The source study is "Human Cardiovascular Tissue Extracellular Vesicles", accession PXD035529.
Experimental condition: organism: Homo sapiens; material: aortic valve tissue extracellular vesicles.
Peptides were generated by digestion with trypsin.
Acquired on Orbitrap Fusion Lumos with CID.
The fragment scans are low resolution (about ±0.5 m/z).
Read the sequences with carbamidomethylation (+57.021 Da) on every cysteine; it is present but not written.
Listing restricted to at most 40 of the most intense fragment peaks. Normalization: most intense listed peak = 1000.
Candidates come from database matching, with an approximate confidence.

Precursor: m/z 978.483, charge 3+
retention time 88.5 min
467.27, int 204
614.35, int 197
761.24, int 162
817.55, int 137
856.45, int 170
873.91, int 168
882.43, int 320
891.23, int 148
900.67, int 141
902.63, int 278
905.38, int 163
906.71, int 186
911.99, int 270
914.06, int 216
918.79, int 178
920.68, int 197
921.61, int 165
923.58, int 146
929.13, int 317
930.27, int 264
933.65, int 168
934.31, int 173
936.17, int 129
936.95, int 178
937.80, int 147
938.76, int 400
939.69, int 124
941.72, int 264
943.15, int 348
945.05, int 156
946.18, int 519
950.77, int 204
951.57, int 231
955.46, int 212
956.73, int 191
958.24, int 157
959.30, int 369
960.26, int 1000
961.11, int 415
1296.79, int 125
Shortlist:
  TETPVSQEDALNLM[Dioxidation]NENIDILETAIK (unlikely)
Neutral mass: 2932.427 Da
Assigned peaks: 882.43 (y15(2+)), 902.63 (y8), 938.76 (y16(2+)), 960.26 (b17(2+))